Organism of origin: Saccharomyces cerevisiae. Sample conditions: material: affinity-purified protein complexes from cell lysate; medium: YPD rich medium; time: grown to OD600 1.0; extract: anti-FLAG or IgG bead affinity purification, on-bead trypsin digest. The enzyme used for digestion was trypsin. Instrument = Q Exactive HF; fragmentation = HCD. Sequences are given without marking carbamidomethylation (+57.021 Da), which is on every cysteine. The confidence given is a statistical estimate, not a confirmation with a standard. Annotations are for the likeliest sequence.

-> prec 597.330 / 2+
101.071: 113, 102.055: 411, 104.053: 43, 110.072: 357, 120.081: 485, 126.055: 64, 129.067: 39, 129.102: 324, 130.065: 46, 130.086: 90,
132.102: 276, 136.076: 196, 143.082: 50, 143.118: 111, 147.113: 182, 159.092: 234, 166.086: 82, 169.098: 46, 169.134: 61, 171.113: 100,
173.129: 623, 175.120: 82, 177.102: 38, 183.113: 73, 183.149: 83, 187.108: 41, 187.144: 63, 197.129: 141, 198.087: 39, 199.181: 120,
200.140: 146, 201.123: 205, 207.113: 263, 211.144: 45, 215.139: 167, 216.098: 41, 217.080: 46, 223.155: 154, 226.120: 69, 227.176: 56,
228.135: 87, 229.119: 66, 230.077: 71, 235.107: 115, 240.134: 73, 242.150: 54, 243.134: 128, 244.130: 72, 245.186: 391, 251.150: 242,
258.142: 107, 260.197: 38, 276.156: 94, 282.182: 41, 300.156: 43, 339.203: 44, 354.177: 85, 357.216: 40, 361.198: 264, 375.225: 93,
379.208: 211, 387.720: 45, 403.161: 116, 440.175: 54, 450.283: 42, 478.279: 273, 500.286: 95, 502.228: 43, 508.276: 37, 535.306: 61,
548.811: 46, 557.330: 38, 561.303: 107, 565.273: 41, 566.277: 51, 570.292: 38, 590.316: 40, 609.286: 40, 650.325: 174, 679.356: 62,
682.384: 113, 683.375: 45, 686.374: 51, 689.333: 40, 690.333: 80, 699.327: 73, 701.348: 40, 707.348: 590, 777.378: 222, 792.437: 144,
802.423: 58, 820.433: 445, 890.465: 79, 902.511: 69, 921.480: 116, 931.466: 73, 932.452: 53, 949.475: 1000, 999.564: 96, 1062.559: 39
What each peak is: 949.475 = b9, 707.348 = b7, 820.433 = b8, 102.055 = Imm-E, 245.186 = y2, 110.072 = Imm-H, 132.102 = y1, 478.279 = b4, 361.198 = b3-H2O, 251.150 = b2, 379.208 = b3, 650.325 = b6, 223.155 = a2, 792.437 = a8, 921.480 = a9, 101.071 = Imm-Q, 354.177 = b7++, 931.466 = b9-H2O, 230.077 = internal GDG, 679.356 = a7, 802.423 = b8-H2O, 227.176 = y2-H2O, 932.452 = b9-NH3, 300.156 = internal GLE, 450.283 = a4, 689.333 = b7-H2O, 1062.559 = b10
Leading candidate: HIQVGDGLEIL
Probability correct: 0.99
Elemental formula: C53H88N14O17
Explained intensity: 45%
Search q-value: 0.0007
Protein: Proteasome subunit beta type-6 (PRE7, P23724)
Protein positions: 214-224
Protein's organism: Saccharomyces cerevisiae
Specificity: one end was not made by the enzyme